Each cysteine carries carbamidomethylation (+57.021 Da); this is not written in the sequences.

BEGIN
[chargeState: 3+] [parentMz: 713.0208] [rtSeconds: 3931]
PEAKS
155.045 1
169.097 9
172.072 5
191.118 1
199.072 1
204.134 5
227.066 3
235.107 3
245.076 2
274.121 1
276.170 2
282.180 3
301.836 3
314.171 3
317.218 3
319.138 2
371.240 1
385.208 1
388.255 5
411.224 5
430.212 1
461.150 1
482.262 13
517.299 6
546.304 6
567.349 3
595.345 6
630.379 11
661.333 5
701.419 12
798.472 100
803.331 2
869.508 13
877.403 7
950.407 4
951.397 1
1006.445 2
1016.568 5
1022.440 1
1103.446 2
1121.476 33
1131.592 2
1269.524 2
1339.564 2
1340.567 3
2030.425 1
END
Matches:
1. GNFKVDSEEDFAPAIEALGK - 0.99
Modified residues: none; Theoretical neutral mass: 2136.0375 Da; Precursor error: +1.4 ppm; Intensity explained: 91%; Bond coverage: 15 of 19; From protein: Phosphoribosylaminoimidazole carboxylase (SMACR_02914, A0A8S9A0F3); Stretches of unproven order: G1-N2, K4-V5, S7-E8, G19-K20
Identified fragments:
mz,ion
155.045,b2-17
169.097,internal AP
172.072,b2
204.134,y2
227.066,internal ED-18
245.076,internal ED
276.170,internal FK
282.180,internal PAI
314.171,internal AIE
317.218,y3
319.138,b3
385.208,internal AIEA
388.255,y4
411.224,internal PAIE
430.212,b4-17
461.150,internal DSEE
482.262,internal PAIEA
517.299,y5
546.304,b5
595.345,internal PAIEAL
630.379,y6
661.333,b6
701.419,y7
798.472,y8
869.508,y9
877.403,b8
1006.445,b9
1016.568,y10
1121.476,b10
1131.592,y11
1339.564,b12
1340.567,b12 M+1

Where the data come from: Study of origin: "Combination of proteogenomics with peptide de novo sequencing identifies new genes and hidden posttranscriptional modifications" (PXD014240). The sample was taken from Sordaria macrospora. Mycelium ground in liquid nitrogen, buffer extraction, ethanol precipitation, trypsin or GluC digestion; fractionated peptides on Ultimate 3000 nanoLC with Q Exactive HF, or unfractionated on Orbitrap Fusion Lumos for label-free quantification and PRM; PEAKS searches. Recorded for this sample: strain: R19027 (wild type); genotype: wild type; genome: PRJNA391581; material: mycelium; time: 7 days; medium: BMM liquid medium; method: trypsin digestion, pH 8. Digest: trypsin.